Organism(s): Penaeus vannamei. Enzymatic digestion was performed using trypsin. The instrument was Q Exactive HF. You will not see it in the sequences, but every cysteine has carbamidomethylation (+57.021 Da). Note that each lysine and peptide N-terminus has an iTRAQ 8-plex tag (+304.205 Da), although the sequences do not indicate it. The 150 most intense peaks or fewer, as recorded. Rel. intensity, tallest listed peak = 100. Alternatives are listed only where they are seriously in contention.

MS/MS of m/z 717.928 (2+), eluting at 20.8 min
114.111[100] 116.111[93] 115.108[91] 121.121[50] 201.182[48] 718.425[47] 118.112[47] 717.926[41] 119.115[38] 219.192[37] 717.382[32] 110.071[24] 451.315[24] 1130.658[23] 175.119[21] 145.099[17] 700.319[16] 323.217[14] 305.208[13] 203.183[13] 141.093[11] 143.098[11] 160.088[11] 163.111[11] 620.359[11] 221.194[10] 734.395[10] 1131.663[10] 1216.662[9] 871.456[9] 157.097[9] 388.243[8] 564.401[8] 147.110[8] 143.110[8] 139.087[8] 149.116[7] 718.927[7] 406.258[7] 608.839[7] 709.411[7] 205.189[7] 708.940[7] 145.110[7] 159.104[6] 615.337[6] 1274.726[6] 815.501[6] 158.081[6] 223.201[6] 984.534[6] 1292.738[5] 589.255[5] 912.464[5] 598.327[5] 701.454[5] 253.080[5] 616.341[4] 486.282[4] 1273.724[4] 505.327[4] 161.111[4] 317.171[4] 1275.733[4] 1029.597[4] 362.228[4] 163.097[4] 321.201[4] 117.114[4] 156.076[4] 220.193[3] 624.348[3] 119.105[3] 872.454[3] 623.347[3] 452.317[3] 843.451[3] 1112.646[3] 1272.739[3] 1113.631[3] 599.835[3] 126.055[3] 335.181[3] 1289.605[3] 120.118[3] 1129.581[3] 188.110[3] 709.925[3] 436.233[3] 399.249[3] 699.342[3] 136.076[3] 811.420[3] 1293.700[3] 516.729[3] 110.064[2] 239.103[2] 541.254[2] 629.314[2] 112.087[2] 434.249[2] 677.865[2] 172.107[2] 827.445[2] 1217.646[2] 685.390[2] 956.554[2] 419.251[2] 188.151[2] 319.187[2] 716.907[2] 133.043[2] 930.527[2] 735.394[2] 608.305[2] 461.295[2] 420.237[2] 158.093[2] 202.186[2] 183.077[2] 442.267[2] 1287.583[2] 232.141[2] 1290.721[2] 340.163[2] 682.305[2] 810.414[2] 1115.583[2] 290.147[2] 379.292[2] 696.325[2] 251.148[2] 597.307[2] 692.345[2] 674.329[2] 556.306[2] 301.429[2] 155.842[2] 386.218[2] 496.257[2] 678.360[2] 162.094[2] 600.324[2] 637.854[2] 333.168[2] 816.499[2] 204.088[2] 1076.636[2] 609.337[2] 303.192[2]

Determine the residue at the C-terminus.
Lysine, symbol K.

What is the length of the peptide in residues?
Its length is 7 residues.

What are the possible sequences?
TVDNHLK, probability 0.99

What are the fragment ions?
reporter 114.111, reporter 116.111, reporter 115.108, reporter 121.121, precursor++ 13C 718.425, reporter 118.112, precursor++ 717.926, reporter 119.115, immonium H 110.071, y1 451.315, b3 620.359, b4 734.395, b5 871.456, y2 564.401, precursor++ 13C2 718.927, b1 406.258, precursor-NH3++ 709.411, y4 815.501, b6 984.534, y3 701.454, b2 505.327, y6 1029.597, reporter 117.114, reporter 119.105, b5 13C 872.454, y1 13C 452.317, reporter 120.118, b5++ 436.233, y5 930.527, b4 13C 735.394, y4 13C 816.499

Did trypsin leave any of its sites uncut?
No.